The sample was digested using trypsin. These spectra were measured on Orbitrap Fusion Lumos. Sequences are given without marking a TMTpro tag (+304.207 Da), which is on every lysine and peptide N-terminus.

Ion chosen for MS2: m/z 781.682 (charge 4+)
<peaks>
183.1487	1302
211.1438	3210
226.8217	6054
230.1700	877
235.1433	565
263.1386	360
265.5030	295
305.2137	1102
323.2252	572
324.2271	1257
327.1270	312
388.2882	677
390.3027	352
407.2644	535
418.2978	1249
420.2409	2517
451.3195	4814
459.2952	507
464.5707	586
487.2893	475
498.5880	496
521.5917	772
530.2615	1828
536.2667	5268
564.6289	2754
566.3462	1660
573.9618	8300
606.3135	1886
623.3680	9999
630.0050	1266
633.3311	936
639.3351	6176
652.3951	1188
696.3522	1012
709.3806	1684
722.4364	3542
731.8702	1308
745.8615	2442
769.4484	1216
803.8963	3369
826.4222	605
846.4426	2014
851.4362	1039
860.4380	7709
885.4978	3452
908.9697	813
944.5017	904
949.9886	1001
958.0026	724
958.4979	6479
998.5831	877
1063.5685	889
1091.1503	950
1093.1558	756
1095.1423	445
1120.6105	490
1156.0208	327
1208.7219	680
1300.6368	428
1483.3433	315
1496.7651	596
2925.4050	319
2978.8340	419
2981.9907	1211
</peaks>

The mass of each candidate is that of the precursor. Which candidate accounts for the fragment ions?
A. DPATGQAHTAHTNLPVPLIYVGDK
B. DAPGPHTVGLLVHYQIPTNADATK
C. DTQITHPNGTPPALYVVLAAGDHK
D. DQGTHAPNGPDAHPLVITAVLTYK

It's A: DPATGQAHTAHTNLPVPLIYVGDK.

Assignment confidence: high
Annotation: 183.1487 -> LP-CO internal, 211.1438 -> LP internal, 235.1433 -> YV-CO internal, 263.1386 -> YV internal, 305.2137 -> cleaved tag, 324.2271 -> PLI internal, 407.2644 -> LPVP internal, 420.2409 -> b1, 451.3195 -> y1, 464.5707 -> b11^3, 487.2893 -> PLIY internal, 536.2667 -> b13^3, 566.3462 -> y2, 573.9618 -> b14^3, 606.3135 -> b15^3, 623.3680 -> y3, 639.3351 -> b16^3, 696.3522 -> b11^2, 709.3806 -> b18^3, 722.4364 -> y4, 803.8963 -> b13^2, 851.4362 -> b14-H2O^2, 860.4380 -> b14^2, 885.4978 -> y5, 908.9697 -> b15^2, 949.9886 -> b16-NH3^2, 958.4979 -> b16^2, 998.5831 -> y6, 1063.5685 -> b18^2, 1208.7219 -> y8